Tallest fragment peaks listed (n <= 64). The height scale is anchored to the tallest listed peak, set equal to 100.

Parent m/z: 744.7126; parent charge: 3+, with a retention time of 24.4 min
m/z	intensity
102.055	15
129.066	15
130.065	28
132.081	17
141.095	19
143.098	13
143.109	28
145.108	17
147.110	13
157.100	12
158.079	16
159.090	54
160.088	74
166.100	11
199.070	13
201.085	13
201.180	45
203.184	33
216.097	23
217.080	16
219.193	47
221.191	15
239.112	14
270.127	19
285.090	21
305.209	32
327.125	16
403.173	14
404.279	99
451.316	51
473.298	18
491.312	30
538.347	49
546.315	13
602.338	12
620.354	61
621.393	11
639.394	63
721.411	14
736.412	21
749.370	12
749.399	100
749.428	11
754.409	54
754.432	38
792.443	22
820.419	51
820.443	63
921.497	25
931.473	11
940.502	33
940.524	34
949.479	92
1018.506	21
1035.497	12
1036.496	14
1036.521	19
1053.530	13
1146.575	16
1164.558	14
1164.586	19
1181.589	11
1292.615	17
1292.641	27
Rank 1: (itraq8)-VSEEAESQQWDTSK(itraq8) (prob. 99%)
PTMs: an iTRAQ 8-plex tag on the N-terminus and an iTRAQ 8-plex tag on K14; Calculated monoisotopic mass: 2231.1167 Da; Cleavages seen: 13 of 13; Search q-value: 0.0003; Observed mass: 2231.116 Da
Identified fragments:
m/z 102.06: immonium E
m/z 159.09: immonium W
m/z 199.07: int SE-H2O
m/z 201.09: int EA
m/z 216.10: int SQ
m/z 217.08: int SE
m/z 404.28: b1+
m/z 451.32: y1+
m/z 473.30: b2-H2O+
m/z 491.31: b2+
m/z 538.35: y2+
m/z 602.34: b3-H2O+
m/z 620.35: b3+
m/z 621.39: y3-H2O+
m/z 639.39: y3+
m/z 736.41: y4-H2O+
m/z 749.40: b4+
m/z 754.43: y4+
m/z 792.44: a5+
m/z 820.44: b5+
m/z 931.47: b6-H2O+
m/z 940.50: y5+
m/z 949.48: b6+
m/z 1018.51: b7-H2O+
m/z 1036.52: b7+
m/z 1146.58: b8-H2O+
m/z 1164.56: b8+
m/z 1292.62: b9+

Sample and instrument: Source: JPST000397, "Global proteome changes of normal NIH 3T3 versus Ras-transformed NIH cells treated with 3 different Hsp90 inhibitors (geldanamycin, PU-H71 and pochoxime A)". The analysed material came from Mus musculus. Recorded for this sample: material: cultured fibroblast cells; time: 24 h treatment; medium: DMEM with 10% fetal bovine serum; mixed in run: normal NIH-3T3 and Ras-transformed NIH-3T3 cells treated with vehicle (DMSO), geldanamycin, PU-H71 or pochoxime A. Protein cleavage by trypsin. What were the spectra measured on? TripleTOF 5600.